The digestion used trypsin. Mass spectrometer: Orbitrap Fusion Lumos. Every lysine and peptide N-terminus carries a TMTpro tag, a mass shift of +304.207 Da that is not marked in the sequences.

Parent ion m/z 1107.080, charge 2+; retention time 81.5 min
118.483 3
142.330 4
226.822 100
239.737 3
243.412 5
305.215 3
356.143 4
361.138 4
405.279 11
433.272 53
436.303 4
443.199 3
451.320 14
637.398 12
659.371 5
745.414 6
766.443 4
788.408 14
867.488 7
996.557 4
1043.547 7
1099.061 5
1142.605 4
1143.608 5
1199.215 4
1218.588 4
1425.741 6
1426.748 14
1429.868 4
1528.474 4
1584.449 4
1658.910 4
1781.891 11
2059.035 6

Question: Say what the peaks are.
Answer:
mz,ion
451.320,y1
637.398,y2
766.443,y3
867.488,y4
1142.605,y6
1425.741,y8
433.272,b1
659.371,b3
788.408,b4
405.279,a1
356.143,internal PEE
305.215,intact tag
1143.608,y6 isotope

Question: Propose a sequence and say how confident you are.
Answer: QPEEPWFQTEWK, almost certain, 99%

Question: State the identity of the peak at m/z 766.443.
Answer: m/z 766.443 = y3; the last 3 residues (EWK), charge 1+.

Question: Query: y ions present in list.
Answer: y1, y2, y3, y4, y6 and y8.

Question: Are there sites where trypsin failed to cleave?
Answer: No.